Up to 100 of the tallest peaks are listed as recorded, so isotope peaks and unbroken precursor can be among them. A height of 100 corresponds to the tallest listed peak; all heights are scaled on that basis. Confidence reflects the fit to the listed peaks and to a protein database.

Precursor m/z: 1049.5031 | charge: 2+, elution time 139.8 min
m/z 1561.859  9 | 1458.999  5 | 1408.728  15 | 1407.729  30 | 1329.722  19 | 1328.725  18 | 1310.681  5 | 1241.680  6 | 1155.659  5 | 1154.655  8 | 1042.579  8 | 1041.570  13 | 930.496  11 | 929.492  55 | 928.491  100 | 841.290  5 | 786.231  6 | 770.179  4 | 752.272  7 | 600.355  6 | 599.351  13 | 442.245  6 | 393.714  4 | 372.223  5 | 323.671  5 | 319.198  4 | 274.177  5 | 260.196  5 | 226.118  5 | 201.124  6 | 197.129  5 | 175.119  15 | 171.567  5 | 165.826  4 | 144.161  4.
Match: EMYTNMSSLIPMTPVIDR
Reliability: very likely
Modifications: none | Molecular formula: C90H148N22O29S3 | Calculated monoisotopic mass: 2096.9945 Da | Error: -1.3 ppm | Share of listed intensity explained: 69% | From protein: 1,4-alpha-glucan branching enzyme (GBE1, A0A671V463) | Protein's organism: Sparus aurata | Order not fixed by the main ion series: E1-M6, P11-T13, P14-D17
Annotation: 928.491 y8 | 929.492 y8 iso1 | 1329.722 y12 iso1 | 1328.725 y12 | 175.119 y1 | 1041.570 y9 | 599.351 y5 | 930.496 y8 iso2 | 1042.579 y9 iso1 | 1154.655 y10 | 752.272 b6-H2O | 1241.680 y11 | 600.355 y5 iso1 | 201.124 SL internal | 1155.659 y10 iso1 | 197.129 PV internal

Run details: Origin (species): Sparus aurata. Recorded for this sample: material: liver; trial: hypoxia; time: 48 h. Proteolysis was carried out with trypsin. MS used: Q Exactive.